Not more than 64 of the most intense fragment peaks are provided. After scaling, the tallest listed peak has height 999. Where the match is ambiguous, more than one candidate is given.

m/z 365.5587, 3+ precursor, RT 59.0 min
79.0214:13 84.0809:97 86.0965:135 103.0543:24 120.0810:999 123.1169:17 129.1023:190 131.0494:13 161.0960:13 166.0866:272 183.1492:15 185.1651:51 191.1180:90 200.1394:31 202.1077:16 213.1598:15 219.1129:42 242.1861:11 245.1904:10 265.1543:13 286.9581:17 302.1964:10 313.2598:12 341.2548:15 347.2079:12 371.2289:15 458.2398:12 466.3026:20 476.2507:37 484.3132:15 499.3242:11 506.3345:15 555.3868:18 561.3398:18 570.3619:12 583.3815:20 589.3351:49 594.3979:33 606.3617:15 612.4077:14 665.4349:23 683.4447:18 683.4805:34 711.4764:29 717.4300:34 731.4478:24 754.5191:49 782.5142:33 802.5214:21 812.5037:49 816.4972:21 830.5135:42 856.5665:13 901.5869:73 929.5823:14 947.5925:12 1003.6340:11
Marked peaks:
ion	m/z
K-NH3 immonium	84.0809
L/I immonium	86.0965
F immonium	120.0810
y1	166.0866
int LV-CO	185.1651
a2	191.1180
int AK	200.1394
int LV	213.1598
b2	219.1129
int LK	242.1861
y2	265.1543
int KLV	341.2548
b3	347.2079
int KEL	371.2289
b4-H2O	458.2398
b4	476.2507
int ELKL	484.3132
int KELK	499.3242
y4	506.3345
a5	561.3398
b5	589.3351
b6	717.4300
a7	802.5214
b7-H2O	812.5037
b7	830.5135
a8	901.5869
b8	929.5823
y8	947.5925
Top candidate: FAKELKLVF
Match confidence: 99%
PTMs: none
Molecular formula: C55H87N11O12
Calculated monoisotopic mass: 1093.6536 Da
Precursor error: +0.6 ppm
Explained intensity: 75%
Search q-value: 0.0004
Source protein: U3 small nucleolar ribonucleoprotein protein IMP4 (IMP4, Q96G21)
Species: Homo sapiens
Residues whose order the peaks leave open: none

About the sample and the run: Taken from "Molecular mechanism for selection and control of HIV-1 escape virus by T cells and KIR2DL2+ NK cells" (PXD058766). The study covers Homo sapiens and Human immunodeficiency virus 1. Experimental condition: strain: CD4.221-C*12:02; material: B lymphoblastoid cells; treatment: HIV-1 NL4-3 PolV472A infection; genotype: virus Pol V472A mutant; time: 3 days post infection; extract: HLA class I peptides (W6/32 immunoprecipitation); fraction: even fraction pool. No protease was added before measurement. Instrument for these spectra: Q Exactive HF.